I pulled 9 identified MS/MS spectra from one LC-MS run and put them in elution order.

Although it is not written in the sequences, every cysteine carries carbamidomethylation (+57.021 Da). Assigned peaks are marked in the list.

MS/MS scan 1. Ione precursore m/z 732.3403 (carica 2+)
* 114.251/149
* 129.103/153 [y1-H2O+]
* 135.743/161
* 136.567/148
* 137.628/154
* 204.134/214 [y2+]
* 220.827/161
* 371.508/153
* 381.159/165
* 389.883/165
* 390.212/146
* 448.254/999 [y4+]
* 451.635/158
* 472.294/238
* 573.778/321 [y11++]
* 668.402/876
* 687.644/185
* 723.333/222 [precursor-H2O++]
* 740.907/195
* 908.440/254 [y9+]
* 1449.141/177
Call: STEHTTSSGQPFGK 90%
Backbone bonds with an ion: 4 of 13; Protein match: Uncharacterized protein (TRIADDRAFT_59043, B3S4D2); Position in protein: 135-148; Residues whose order the peaks leave open: S1-E3, H4-T5, T6-Q10, P11-F12, G13-K14

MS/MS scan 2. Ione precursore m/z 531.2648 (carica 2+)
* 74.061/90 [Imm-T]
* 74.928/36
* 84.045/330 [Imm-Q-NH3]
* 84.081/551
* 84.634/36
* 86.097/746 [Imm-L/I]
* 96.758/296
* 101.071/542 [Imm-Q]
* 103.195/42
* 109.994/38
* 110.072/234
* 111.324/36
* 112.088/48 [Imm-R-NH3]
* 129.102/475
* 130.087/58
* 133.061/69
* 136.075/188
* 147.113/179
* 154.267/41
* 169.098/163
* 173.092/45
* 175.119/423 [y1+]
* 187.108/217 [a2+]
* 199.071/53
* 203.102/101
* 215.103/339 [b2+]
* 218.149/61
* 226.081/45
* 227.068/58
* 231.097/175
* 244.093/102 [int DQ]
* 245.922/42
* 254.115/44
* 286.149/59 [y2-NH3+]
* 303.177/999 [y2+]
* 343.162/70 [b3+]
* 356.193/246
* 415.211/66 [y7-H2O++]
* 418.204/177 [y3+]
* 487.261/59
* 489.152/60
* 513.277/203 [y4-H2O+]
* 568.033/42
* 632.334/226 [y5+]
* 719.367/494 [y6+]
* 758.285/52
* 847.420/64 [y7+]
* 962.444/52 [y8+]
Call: VDQSTLDQR 99%
Backbone bonds with an ion: 7 of 8; Protein match: Uncharacterized protein (TRIADDRAFT_60258, B3S7Q9); Position in protein: 515-523; Residues whose order the peaks leave open: T5-L6

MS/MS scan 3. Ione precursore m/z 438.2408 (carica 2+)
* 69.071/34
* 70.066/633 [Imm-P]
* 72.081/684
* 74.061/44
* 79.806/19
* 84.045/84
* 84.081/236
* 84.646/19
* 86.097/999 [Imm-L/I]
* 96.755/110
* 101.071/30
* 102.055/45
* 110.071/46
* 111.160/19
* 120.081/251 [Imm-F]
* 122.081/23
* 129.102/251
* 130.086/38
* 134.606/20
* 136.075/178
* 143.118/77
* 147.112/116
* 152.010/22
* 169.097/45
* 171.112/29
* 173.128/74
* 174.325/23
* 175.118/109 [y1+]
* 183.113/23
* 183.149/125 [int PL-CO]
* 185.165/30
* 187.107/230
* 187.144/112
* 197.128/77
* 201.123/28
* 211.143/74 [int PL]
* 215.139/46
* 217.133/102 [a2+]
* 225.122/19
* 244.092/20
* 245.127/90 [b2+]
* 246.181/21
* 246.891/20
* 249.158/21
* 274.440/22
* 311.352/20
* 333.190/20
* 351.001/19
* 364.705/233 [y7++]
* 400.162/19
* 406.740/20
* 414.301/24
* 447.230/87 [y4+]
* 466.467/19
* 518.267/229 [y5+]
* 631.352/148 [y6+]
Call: FPLAANSR 98%
Backbone bonds with an ion: 5 of 7; Protein match: dihydrolipoyl dehydrogenase (TRIADDRAFT_63944, B3RY02); Position in protein: 361-368; Residues whose order the peaks leave open: A5-S7

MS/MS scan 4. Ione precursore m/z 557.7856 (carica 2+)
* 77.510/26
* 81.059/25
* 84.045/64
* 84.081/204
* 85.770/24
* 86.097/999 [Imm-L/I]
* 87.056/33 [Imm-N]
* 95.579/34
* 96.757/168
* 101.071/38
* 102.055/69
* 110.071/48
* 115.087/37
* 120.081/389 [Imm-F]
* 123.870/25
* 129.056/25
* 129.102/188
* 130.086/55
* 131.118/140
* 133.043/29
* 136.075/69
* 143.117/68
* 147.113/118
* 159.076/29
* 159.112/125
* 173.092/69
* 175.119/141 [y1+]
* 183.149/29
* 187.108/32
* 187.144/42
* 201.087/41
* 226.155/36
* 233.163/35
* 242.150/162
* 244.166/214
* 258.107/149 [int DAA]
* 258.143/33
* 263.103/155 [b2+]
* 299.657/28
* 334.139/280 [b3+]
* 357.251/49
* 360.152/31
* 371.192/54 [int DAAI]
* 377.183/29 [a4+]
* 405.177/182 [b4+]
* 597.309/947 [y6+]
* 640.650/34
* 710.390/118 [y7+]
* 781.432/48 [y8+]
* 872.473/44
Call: FDAAIPGNPGR 99%
Backbone bonds with an ion: 5 of 10; Protein match: Trehalase (TRIADDRAFT_64009, B3RZE8); Position in protein: 512-522; Residues whose order the peaks leave open: F1-D2, P6-G10

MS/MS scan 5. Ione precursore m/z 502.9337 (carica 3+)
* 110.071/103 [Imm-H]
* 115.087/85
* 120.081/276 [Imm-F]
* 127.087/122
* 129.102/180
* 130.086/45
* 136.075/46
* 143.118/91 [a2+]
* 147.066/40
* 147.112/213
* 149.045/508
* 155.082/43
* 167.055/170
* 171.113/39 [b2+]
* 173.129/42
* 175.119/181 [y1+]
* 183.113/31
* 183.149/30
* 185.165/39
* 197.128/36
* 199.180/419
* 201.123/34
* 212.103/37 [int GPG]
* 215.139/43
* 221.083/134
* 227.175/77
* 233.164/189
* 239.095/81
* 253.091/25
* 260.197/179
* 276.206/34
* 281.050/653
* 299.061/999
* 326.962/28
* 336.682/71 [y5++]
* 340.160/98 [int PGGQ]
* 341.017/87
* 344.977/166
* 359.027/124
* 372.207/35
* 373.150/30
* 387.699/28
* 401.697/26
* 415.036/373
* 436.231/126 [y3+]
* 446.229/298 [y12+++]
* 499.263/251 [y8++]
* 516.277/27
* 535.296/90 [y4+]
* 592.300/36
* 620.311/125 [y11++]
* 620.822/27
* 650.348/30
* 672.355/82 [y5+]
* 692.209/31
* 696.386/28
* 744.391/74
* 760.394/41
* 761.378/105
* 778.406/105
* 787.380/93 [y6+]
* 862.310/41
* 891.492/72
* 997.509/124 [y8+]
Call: LGPGGQPIDHVFNR 99%
Backbone bonds with an ion: 8 of 13; Protein match: Flavin-containing monooxygenase (TRIADDRAFT_29160, B3S5B6); Position in protein: 222-235; Residues whose order the peaks leave open: L1-G2, G4-Q6, P7-I8, F12-N13

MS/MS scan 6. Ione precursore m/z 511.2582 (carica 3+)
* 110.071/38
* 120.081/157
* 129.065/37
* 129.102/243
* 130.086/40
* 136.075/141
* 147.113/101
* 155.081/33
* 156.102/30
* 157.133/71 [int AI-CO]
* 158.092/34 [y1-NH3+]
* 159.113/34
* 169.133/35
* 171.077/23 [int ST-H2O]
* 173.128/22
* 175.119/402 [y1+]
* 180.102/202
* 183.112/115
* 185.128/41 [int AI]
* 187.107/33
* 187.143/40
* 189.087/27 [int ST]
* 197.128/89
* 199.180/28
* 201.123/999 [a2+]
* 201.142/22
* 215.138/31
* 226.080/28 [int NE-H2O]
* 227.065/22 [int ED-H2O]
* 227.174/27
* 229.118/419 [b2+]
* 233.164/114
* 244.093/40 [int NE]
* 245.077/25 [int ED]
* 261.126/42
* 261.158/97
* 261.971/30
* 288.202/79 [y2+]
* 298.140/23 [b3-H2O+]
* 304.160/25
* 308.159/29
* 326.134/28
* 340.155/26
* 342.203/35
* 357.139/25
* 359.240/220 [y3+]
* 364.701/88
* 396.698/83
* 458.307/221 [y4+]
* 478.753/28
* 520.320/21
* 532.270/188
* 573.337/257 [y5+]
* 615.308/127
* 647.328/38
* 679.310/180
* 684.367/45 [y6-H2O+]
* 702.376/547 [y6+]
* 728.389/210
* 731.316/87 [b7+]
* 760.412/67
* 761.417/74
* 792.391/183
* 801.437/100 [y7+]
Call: IDSTANEVEDVAIR 99%
Backbone bonds with an ion: 8 of 13; Protein match: Protein disulfide-isomerase (TRIADDRAFT_52862, B3RMN2); Position in protein: 407-420; Residues whose order the peaks leave open: I1-D2, S3-E7
Likely also present: DILM[Oxidation]EVER (2+), giving 304.160 y2+; 342.203 b3+; 532.270 y4+; 679.310 y5+; 792.391 y6+

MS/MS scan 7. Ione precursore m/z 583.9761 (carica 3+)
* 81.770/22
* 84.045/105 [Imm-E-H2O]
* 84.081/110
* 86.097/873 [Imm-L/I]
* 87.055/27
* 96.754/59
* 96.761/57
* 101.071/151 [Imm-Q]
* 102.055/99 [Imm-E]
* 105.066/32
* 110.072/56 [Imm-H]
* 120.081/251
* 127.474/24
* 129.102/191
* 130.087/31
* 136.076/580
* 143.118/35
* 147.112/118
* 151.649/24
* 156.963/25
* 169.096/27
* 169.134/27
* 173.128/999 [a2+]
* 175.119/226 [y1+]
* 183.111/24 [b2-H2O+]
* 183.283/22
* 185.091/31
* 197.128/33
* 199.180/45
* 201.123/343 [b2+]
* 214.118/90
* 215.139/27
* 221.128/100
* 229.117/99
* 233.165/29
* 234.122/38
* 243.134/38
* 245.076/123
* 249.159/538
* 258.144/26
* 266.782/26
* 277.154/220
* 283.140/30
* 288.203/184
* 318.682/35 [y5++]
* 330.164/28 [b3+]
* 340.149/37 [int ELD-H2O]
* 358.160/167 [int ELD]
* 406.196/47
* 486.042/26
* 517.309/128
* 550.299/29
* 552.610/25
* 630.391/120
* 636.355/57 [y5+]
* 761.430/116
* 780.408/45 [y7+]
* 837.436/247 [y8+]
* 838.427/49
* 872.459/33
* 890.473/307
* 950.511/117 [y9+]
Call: TVELDELLGGSPVQHR 90%
Backbone bonds with an ion: 7 of 15; Protein match: HP domain-containing protein (TRIADDRAFT_29352, B3S5C5); Position in protein: 78-93; Residues whose order the peaks leave open: T1-V2, L4-L7, G10-S11, P12-H15
Likely also present: YIEMISAAIR (2+), giving 277.154 b2+; 288.203 y2+; 406.196 b3+; 517.309 y5+; 630.391 y6+; 761.430 y7+; 890.473 y8+

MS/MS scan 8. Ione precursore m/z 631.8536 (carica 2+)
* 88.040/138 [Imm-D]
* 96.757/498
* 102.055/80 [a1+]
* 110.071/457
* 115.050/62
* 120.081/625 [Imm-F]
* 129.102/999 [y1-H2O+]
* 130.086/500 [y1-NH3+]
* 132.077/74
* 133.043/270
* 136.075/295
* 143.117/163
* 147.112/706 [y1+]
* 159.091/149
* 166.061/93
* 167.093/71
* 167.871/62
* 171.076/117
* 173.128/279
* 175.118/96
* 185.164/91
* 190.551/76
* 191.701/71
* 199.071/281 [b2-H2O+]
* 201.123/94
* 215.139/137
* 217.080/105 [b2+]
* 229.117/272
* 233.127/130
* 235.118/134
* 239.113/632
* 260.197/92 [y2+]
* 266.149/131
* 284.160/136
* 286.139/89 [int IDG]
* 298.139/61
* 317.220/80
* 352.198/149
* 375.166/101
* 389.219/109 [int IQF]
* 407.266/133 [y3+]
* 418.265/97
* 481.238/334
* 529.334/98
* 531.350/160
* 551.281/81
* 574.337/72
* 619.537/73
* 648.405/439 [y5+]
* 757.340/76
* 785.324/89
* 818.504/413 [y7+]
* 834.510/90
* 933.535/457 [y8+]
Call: ESIDGIIQFLK 99%
Backbone bonds with an ion: 7 of 10; Protein match: Triosephosphate isomerase (TRIADDRAFT_38509, B3SCI7); Position in protein: 19-29; Residues whose order the peaks leave open: E1-S2, G5-I6, I7-Q8
Likely also present: THLELDNCANPHCITVKPYNQILTGIK (5+), giving 239.113 b2+; 317.220 y3+; 352.198 b3+; 418.265 y4+; 481.238 b4+; 531.350 y5+

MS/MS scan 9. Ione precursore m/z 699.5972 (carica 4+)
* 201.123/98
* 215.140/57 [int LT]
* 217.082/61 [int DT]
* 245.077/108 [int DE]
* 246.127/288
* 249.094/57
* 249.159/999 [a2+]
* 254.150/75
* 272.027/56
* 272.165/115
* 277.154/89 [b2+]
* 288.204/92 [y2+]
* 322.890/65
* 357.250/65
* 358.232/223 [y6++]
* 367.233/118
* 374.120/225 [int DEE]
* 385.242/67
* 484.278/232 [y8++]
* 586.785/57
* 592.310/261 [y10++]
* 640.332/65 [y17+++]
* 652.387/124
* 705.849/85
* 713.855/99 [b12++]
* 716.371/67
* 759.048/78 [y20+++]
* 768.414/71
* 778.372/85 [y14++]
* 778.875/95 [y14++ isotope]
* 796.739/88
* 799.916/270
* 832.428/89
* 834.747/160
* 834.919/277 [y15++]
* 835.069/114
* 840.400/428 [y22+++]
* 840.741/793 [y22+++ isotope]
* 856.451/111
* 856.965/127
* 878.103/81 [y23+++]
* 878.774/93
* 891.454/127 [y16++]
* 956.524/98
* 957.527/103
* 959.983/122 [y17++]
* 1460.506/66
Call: YIDEEVQHLLEGADTDHDGRLTIR 99%
Backbone bonds with an ion: 12 of 23; Protein match: Reticulocalbin-3 (TRIADDRAFT_37183, B3RNM3); Position in protein: 269-292; Residues whose order the peaks leave open: D3-E4, E5-Q7, E11-G12, A13-D14, T15-D16, H17-D18, G19-T22, I23-R24

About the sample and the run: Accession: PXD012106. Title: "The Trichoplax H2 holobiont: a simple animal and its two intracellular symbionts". The analysed material came from Trichoplax sp. H2. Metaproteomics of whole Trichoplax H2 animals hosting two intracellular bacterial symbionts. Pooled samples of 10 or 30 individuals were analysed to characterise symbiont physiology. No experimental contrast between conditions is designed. Sample details: material: whole animals. Proteolysis was carried out with trypsin. Spectra were acquired by HCD fragmentation; the instrument was Q Exactive.